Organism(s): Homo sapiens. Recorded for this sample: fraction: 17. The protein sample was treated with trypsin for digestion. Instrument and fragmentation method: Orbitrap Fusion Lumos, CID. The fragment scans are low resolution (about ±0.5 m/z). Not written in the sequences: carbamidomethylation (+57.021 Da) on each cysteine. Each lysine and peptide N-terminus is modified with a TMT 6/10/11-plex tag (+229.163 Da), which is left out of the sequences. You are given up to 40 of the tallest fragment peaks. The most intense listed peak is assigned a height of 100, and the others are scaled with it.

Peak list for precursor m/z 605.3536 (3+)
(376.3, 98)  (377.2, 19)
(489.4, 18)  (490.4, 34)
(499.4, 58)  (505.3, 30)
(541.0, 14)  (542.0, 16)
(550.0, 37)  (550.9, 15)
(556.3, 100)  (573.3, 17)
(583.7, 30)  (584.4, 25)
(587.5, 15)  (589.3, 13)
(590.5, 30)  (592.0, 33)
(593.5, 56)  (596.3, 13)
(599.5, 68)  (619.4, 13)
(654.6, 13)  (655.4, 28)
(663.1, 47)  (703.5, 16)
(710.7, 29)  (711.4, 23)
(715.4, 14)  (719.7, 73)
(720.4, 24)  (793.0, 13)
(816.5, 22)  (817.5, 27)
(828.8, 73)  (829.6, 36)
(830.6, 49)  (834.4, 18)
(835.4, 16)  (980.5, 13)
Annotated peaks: y1+ +K = 376.3; y2+ +E = 505.3; y4+ +VV = 703.5; y5+ +N = 817.5; y6+ +Y = 980.5; b1+ +K = 587.5; b3+ +CS = 834.4; b4++ +Y = 499.4; b5++ +N = 556.3; b7++ +VV = 655.4; b3-H2O+ = 816.5; b8++ or a2+ = 719.7; prec-H2O+++ = 599.5; y1+ M+1 = 377.2
Possible sequences:
1. KCSYNVVEK, 0.98
Error: +0.7 ppm
Intensity explained: 45%
Backbone bonds with an ion: 6 of 8
From protein: F-box only protein 30 (FBXO30, Q8TB52)
Order not shown by the fragments: C2-S3